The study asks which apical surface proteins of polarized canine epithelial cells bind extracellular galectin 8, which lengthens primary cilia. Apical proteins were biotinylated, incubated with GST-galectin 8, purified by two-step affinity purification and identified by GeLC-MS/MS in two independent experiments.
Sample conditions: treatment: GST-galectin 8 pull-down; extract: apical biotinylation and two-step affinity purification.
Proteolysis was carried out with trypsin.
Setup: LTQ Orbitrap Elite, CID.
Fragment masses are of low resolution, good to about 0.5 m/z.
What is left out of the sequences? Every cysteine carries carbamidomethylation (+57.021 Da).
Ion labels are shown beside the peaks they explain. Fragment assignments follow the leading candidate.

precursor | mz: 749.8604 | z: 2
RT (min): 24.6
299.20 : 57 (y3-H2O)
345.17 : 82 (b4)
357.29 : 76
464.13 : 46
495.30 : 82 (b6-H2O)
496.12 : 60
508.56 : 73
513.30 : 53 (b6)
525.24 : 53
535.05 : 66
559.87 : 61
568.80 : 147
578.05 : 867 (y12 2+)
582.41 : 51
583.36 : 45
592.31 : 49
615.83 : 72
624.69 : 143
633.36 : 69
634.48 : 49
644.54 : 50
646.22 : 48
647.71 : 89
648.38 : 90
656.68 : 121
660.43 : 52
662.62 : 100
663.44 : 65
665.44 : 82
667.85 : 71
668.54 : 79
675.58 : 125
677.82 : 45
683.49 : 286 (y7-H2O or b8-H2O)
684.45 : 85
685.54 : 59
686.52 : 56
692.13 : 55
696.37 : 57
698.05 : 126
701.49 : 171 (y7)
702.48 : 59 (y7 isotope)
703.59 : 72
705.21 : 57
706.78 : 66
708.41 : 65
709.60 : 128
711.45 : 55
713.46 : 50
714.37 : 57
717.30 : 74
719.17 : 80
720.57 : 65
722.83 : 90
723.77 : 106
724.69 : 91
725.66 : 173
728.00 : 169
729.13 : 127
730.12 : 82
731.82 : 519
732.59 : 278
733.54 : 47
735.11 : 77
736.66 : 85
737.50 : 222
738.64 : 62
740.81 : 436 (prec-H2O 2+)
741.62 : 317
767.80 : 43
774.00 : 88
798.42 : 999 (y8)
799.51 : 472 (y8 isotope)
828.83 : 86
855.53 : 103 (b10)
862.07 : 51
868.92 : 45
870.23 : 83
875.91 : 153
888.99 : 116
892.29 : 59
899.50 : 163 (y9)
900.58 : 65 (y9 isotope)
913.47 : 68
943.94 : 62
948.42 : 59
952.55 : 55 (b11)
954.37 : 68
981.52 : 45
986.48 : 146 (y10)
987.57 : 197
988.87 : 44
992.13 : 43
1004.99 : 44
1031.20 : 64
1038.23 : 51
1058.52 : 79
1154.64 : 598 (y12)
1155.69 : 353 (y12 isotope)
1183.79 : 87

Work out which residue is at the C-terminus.
Arginine (R).

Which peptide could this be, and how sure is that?
GEGTPASTPGPTEAAR
Conf.: 99%

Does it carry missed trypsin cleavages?
No site was missed.

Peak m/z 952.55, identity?
m/z 952.55 is b11: the first 11 residues (GEGTPASTPGP), charge 1+.

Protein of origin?
MICOS complex subunit MIC60 (IMMT, A0A8C0ML82), residues 133 to 148.